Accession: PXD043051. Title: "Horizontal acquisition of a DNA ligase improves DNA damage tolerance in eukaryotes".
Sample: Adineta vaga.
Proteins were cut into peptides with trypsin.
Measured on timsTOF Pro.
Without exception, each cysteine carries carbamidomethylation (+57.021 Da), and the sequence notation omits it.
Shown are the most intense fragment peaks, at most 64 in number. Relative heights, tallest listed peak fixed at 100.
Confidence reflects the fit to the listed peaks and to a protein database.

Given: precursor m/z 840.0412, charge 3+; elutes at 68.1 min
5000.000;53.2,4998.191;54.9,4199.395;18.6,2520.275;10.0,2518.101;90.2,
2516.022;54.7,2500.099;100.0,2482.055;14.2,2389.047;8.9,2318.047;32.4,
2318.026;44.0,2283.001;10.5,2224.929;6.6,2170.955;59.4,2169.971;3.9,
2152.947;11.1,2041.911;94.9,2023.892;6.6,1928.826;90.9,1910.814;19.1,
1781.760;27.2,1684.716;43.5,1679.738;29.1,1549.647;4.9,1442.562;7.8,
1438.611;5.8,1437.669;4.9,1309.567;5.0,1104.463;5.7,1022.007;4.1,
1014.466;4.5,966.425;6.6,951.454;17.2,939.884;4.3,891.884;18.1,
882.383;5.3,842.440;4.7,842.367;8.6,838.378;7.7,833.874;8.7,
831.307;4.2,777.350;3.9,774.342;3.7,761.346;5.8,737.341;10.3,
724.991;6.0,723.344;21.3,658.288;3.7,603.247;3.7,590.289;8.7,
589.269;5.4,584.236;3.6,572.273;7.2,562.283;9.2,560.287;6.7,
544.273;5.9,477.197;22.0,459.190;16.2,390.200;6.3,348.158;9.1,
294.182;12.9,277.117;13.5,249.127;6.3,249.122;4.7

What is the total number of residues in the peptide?
20 residues long.

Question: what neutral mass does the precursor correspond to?
2517.102 Da, the result of (m/z minus 1.00728) times 3.

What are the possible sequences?
EAFELFDNDKDNELDYHEFK
Estimated confidence: confident, 99%

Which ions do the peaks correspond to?
int FE-CO 249.122, int FE 277.117, y2 294.182, b3 348.158, int FEL 390.200, b4-H2O 459.190, b4 477.197, y4 560.287, a5 562.283, b5-H2O 572.273, y9-NH3^2 589.269, b5 590.289, y5 723.344, b6 737.341, y13^2 833.874, y6 838.378, y14-H2O^2 882.383, y7 951.454, b8 966.425, b18-NH3^2 1104.463, y10 1309.567, y11 1437.669, b12 1438.611, b13-H2O 1549.647, y14 1781.760, y15-H2O 1910.814, y15 1928.826, y16-H2O 2023.892, y16 2041.911, y17-H2O 2152.947, y17 2170.955, b18 2224.929, y18 2318.026, y19 2389.047, precursor 2518.101